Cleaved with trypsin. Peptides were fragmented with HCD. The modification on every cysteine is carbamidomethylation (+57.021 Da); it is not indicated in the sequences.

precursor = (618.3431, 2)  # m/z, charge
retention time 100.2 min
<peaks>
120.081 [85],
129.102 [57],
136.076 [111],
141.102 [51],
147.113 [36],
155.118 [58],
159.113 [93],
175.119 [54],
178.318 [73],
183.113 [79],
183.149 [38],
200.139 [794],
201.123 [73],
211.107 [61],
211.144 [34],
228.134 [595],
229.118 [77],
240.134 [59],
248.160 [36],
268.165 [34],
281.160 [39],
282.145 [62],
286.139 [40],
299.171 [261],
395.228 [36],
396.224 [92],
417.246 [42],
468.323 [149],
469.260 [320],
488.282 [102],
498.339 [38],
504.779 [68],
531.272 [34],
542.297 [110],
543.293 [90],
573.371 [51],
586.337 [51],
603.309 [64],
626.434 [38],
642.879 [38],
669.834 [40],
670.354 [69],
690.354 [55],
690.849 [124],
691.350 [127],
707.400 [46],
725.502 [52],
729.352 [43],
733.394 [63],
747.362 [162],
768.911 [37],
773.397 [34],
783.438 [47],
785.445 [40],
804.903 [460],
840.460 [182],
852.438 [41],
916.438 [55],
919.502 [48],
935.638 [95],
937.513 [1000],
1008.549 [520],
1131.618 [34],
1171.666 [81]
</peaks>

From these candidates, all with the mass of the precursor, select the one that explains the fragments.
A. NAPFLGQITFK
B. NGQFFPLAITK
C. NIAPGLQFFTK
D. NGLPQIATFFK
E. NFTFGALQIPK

Option C: NIAPGLQFFTK. Series b and y, matched ions: 3 for A, 2 for B, 14 for C, 2 for D and 1 for E.

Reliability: 0.99
Assignments: 120.081: immonium F | 129.102: y1-H2O | 147.113: y1 | 200.139: a2 | 211.107: b2-NH3 | 228.134: b2 | 248.160: y2 | 268.165: int PGL | 281.160: b3-H2O | 282.145: b3-NH3 | 299.171: b3 | 395.228: y3 | 396.224: b4 | 469.260: y8²⁺ | 504.779: y9²⁺ | 542.297: y4 | 543.293: int PGLQF | 670.354: y5 | 783.438: y6 | 840.460: y7 | 919.502: y8-H2O | 937.513: y8 | 1008.549: y9
Probable co-eluting peptide: LLRDDRYEVYGLDIGSDAIER (4+), giving 175.119: y1 | 417.246: y3 | 488.282: y4 | 603.309: y5 | 747.362: y7